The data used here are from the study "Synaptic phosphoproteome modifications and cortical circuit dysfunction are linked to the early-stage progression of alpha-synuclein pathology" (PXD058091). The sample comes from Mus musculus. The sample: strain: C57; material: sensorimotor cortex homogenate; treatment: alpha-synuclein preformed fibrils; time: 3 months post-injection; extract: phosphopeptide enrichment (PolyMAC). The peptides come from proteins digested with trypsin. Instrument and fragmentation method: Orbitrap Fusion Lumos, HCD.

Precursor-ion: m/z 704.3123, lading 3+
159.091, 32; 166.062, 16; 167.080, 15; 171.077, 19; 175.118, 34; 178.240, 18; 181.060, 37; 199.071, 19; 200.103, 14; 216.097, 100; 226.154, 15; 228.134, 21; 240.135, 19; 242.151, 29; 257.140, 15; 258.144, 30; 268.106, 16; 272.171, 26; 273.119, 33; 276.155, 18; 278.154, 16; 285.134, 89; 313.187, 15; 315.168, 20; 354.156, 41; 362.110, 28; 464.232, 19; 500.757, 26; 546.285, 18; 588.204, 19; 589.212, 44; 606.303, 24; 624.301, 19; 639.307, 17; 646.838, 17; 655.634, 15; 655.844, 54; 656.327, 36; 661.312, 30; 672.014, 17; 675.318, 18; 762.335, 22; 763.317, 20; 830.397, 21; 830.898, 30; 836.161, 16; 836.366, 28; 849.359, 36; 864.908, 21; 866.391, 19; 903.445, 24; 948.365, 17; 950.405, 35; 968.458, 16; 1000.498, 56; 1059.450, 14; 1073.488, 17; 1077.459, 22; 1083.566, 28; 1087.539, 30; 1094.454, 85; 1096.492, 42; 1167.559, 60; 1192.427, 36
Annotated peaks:
276.155	y2+
546.285	y5+
661.312	y6+
903.445	y8+
1000.498	y9+
500.757	y9++
1087.539	y10+
830.397	y15++
285.134	b2+
258.144	y2-H2O+
864.908	y16-H3PO4++
354.156	b3-H3PO4+
257.140	a2+
315.168	int. KDA
159.091	immonium W
830.898	y15++ iso1
Candidate: FHS(+79.97)PSTTWSPNKDAAQEK [fairly confident]
Mods: phosphorylation on S3 | Matched intensity: 28% | Bonds covered: 8 of 17 | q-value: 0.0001 | Species: Mus musculus | Observed mass: 2109.915 Da | Stretches of unproven order: F1-H2, P4-W8, N11-K12, A14-Q16, E17-K18